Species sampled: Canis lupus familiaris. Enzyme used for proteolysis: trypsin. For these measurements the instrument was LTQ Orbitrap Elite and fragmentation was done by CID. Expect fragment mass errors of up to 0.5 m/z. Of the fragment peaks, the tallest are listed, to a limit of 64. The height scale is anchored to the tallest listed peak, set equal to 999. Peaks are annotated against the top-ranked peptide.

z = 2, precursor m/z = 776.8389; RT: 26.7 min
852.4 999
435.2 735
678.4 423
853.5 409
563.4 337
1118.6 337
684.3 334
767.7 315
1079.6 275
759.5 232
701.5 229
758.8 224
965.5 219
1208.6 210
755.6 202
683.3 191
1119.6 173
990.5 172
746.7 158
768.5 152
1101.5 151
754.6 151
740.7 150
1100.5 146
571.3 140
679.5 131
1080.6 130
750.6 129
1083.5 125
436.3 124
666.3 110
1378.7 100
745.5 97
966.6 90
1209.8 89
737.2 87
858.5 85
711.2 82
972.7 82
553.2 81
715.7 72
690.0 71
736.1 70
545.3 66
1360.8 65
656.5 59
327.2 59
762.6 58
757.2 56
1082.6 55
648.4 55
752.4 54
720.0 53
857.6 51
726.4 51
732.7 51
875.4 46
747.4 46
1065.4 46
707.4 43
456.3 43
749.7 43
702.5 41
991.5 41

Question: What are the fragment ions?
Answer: 435.2 (y(3)), 563.4 (y(4)), 678.4 (y(5)), 852.4 (y(6)), 965.5 (y(7)), 1079.6 (y(8)), 1208.6 (y(9)), 720.0 (y(11)++), 701.5 (b(7)), 875.4 (b(8)), 990.5 (b(9)), 1118.6 (b(10)), 1378.7 (b(12)), 545.3 (y(4)-H2O), 327.2 (b(4)-H2O), 456.3 (b(5)-H2O), 571.3 (b(6)-NH3), 683.3 (b(7)-H2O), 684.3 (b(7)-NH3), 858.5 (b(8)-NH3), 1100.5 (b(10)-H2O), 1101.5 (b(10)-NH3), 767.7 (precursor-H2O++), 436.3 (y(3) M+1), 679.5 (y(5) M+1), 702.5 (b(7) M+1), 853.5 (y(6) M+1), 966.6 (y(7) M+1), 991.5 (b(9) M+1), 1080.6 (y(8) M+1), 1119.6 (b(10) M+1)

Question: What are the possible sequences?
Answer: GGTEENLC(+71.04)DQPYR
Estimated probability: 90%

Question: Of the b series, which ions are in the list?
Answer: b7, b8, b9, b10 and b12.